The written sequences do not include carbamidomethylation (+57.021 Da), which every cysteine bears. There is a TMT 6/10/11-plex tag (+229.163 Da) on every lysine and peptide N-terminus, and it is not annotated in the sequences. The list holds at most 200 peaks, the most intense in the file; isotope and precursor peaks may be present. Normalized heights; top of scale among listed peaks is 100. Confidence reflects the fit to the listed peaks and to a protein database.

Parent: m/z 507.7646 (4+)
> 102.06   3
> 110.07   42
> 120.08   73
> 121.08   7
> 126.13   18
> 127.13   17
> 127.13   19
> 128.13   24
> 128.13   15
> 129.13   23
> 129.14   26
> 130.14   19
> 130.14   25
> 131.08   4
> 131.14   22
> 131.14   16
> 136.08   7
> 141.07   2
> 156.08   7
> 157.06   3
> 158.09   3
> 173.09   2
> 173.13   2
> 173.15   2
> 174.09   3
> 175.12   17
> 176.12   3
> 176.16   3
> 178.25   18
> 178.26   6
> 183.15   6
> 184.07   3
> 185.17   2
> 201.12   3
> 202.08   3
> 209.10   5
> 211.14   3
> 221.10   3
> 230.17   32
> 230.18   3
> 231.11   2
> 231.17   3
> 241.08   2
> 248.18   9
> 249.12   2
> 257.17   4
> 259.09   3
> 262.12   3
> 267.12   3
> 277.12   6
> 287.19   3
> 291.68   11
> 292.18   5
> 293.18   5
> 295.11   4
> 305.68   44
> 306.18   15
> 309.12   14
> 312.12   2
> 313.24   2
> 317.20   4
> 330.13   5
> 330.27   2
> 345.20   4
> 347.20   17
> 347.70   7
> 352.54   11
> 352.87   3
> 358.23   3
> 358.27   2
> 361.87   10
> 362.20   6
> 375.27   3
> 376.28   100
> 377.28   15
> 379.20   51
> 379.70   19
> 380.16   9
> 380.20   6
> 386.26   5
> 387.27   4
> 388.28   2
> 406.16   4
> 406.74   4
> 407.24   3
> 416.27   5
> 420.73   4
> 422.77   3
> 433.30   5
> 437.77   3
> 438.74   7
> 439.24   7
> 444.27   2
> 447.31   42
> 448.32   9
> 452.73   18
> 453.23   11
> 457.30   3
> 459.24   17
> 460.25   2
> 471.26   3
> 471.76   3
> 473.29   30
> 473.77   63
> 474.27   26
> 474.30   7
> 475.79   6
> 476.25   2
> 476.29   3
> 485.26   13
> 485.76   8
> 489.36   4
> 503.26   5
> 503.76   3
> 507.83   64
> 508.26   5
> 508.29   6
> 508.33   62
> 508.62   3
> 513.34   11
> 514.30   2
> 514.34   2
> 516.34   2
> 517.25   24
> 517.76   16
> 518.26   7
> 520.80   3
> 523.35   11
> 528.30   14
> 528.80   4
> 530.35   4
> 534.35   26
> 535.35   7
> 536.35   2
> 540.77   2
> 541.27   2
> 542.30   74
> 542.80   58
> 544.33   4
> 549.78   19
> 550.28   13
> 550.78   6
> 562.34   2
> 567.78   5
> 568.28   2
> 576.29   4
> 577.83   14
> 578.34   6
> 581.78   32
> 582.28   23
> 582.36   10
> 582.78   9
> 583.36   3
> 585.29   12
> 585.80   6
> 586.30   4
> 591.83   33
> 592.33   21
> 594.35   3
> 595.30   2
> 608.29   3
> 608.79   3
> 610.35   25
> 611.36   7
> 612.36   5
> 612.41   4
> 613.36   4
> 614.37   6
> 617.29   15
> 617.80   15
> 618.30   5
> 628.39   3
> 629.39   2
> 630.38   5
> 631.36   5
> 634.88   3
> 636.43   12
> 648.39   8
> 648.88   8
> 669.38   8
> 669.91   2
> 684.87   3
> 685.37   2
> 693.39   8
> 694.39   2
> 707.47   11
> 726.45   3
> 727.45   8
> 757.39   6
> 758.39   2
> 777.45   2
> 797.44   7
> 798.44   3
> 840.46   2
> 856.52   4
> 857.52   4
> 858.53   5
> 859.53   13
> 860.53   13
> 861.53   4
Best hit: SVGHM(ox)FEEAFNSAK
ID confidence: 0.99
Calculated mass: 2027.0188 Da | Share of listed intensity explained: 51% | Backbone bonds with an ion: 13 of 13 | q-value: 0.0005 | Protein's organism: Desulfitobacterium hafniense | Neutral mass: 2027.029 Da
Marked peaks: 376.28 = y1, 120.08 = immonium F, 379.20 = b5(2+), 305.68 = b4(2+), 447.31 = y2, 110.07 = immonium H, 581.78 = b8(2+), 230.17 = intact tag, 473.29 = b3, 534.35 = y3, 129.14 = reporter, 130.14 = reporter, 610.35 = b4, 517.25 = b7(2+), 128.13 = reporter, 129.13 = reporter, 582.28 = b8(2+)+i, 131.14 = reporter, 127.13 = reporter, 379.70 = b5(2+)+i, 130.14 = reporter, 126.13 = reporter, 452.73 = b6(2+), 127.13 = reporter, 517.76 = b7(2+)+i, 131.14 = reporter, 377.28 = y1+i, 306.18 = b4(2+)+i, 617.80 = b9(2+)+i, 617.29 = b9(2+), 128.13 = reporter, 453.23 = b6(2+)+i, 582.36 = a4, 582.78 = b8(2+)+2i, 448.32 = y2+i, 648.39 = y4, 693.39 = b5-CH4SO, 611.36 = b4+i, 535.35 = y3+i, 518.26 = b7(2+)+2i, 474.30 = b3+i, 121.08 = immonium F+i, 757.39 = b5, 277.12 = int FE, 380.20 = b5(2+)+2i, 631.36 = y4-NH3, 330.13 = int EEA, 618.30 = b9(2+)+2i, 630.38 = y4-H2O, 612.36 = b4+2i, 503.26 = precursor-H2O(4+), 416.27 = b2, 406.16 = int FEE, 295.11 = int M(ox)F, 317.20 = b1, 583.36 = a4+i, 608.29 = b9-H2O(2+), 231.17 = intact tag+i, 102.06 = immonium E, 184.07 = int NS-H2O, 259.09 = int EE, 608.79 = b9-H2O(2+)+i, 262.12 = int FN, 202.08 = int NS, 267.12 = int M(ox)F-CO, 174.09 = int NS-CO, 777.45 = y5-H2O, 694.39 = b5-CH4SO+i, 758.39 = b5+i, 840.46 = b6-CH4SO, 388.28 = a2, 358.27 = y1-H2O, 249.12 = int FE-CO, 241.08 = int EE-H2O, 312.12 = int EEA-H2O, 536.35 = y3+2i, 516.34 = y3-H2O

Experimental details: This one is from Desulfitobacterium hafniense DCB-2. The digesting enzyme was trypsin. Instrument: Orbitrap Fusion Lumos; fragmentation: HCD.